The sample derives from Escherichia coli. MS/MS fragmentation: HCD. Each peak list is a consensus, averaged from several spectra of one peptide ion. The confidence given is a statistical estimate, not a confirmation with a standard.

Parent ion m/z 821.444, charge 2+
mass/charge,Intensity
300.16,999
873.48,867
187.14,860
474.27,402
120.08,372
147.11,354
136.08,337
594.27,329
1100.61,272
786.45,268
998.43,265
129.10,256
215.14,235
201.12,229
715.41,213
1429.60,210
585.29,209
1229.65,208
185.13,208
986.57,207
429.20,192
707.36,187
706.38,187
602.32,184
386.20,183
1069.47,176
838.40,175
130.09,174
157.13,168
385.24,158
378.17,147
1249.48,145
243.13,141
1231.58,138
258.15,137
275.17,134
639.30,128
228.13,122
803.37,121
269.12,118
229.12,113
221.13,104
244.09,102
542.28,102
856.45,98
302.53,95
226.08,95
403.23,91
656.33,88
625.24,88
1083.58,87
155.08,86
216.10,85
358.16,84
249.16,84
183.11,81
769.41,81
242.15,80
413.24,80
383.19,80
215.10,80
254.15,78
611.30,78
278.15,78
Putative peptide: LADLENLSALQAQQK
Conf.: very strong
Modified residues: none; Theoretical neutral mass: 1640.8733 Da; Intensity explained: 63%; Cleavages seen: 13 of 14; Protein's organism: Escherichia coli; Stretches of unproven order: L1-A2
What each peak is: 129.10 -> y1-H2O | 130.09 -> y1-NH3 | 147.11 -> y1 | 157.13 -> a2 | 183.11 -> internal LS-H2O | 185.13 -> b2 | 201.12 -> internal LS | 215.14 -> internal LE-CO | 216.10 -> internal EN-CO | 226.08 -> internal EN-H2O | 228.13 -> internal NL | 229.12 -> internal DL | 242.15 -> internal LQ | 243.13 -> internal LE | 244.09 -> internal EN | 258.15 -> y2-NH3 | 275.17 -> y2 | 300.16 -> b3 | 358.16 -> internal DLE | 385.24 -> a4 | 386.20 -> y3-NH3 | 403.23 -> y3 | 413.24 -> b4 | 429.20 -> internal ADLE | 474.27 -> y4 | 542.28 -> b5 | 585.29 -> y5-NH3 | 602.32 -> y5 | 639.30 -> b6-NH3 | 656.33 -> b6 | 715.41 -> y6 | 769.41 -> b7 | 786.45 -> y7 | 856.45 -> b8 | 873.48 -> y8 | 986.57 -> y9 | 1083.58 -> y10-NH3 | 1100.61 -> y10 | 1229.65 -> y11